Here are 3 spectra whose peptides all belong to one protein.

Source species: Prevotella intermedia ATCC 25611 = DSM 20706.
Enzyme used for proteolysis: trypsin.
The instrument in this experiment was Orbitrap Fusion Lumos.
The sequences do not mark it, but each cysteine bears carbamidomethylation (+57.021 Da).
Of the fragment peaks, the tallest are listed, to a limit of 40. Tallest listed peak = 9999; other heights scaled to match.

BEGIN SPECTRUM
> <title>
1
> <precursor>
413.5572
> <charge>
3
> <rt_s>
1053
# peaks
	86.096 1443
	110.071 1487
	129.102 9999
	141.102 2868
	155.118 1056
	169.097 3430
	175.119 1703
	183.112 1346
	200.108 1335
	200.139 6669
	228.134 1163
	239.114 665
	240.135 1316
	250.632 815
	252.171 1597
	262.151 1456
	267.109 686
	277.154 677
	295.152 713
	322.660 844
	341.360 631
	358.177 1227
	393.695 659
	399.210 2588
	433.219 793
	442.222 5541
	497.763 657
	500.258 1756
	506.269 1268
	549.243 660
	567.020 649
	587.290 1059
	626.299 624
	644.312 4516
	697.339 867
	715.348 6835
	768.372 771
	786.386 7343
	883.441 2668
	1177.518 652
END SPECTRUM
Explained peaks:
y1 175.119
y2 262.151
y3 399.210
y3(2+) 200.108
y4 500.258
y4(2+) 250.632
y5 587.290
y6 644.312
y6(2+) 322.660
y7 715.348
y7(2+) 358.177
y8 786.386
y8(2+) 393.695
y9 883.441
y9(2+) 442.222
y9(3+) 295.152
y10(2+) 506.269
b2 228.134
y6-H2O 626.299
y7-H2O 697.339
y8-H2O 768.372
y9-H2O(2+) 433.219
a2 200.139
int. PA-CO 141.102
int. PA 169.097
int. TH 239.114
int. PAA 240.135
immonium L/I 86.096
immonium H 110.071
Likeliest peptide: NLKPAAGSTHSR
Confidence: 99%

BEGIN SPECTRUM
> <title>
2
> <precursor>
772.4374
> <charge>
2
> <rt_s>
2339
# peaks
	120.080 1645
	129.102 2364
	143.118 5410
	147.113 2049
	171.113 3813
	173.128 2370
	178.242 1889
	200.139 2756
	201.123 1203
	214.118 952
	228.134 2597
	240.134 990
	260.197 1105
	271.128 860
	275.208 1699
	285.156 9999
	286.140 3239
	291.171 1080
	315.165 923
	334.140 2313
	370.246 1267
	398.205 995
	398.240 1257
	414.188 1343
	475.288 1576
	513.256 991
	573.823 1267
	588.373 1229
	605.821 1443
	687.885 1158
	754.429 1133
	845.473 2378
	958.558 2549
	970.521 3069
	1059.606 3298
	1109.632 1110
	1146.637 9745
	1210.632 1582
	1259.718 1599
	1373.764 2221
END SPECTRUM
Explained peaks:
y1 147.113
y2 275.208
y4 475.288
y5 588.373
y7 845.473
y8 958.558
y9 1059.606
y10 1146.637
y10(2+) 573.823
y11 1259.718
y12 1373.764
b2 171.113
b3 285.156
b4 398.240
y1-H2O 129.102
a2 143.118
a4 370.246
int. LS-CO 173.128
int. NL-CO 200.139
int. LS 201.123
int. VN 214.118
int. NL 228.134
int. NLS 315.165
Likeliest peptide: AVNLSTLQELAEKK
Confidence: 99%

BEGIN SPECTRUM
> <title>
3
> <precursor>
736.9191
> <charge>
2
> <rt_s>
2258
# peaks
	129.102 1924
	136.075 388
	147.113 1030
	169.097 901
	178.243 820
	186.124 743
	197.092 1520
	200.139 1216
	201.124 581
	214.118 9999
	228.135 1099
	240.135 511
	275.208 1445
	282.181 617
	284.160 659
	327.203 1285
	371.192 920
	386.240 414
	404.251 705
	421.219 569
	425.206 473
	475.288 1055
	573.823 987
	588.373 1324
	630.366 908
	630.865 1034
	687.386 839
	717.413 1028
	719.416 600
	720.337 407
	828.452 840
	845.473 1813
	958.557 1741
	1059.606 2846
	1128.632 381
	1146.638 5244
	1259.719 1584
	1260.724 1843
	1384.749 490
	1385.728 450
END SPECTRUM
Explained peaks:
y1 147.113
y2 275.208
y3 404.251
y4 475.288
y5 588.373
y6 717.413
y7 845.473
y8 958.557
y9 1059.606
y10 1146.638
y10(2+) 573.823
y11 1259.719
y11(2+) 630.366
y12(2+) 687.386
b2 214.118
b3 327.203
y1-H2O 129.102
y3-H2O 386.240
y7-NH3 828.452
y10-H2O 1128.632
b2-NH3 197.092
a2 186.124
int. NL-CO 200.139
int. LS 201.124
int. NL 228.135
int. LQE 371.192
y11(2+)+i 630.865
y11+i 1260.724
Likeliest peptide: VNLSTLQELAEKK
Confidence: 99%

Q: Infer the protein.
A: Large ribosomal subunit protein uL15 (rplO, A0A2M8M884).

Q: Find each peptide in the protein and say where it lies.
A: NLKPAAGSTHSR (5-16), AVNLSTLQELAEKK (76-89), VNLSTLQELAEKK (77-89).

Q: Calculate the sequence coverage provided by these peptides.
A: Coverage by residue: 26 of 148 (18%).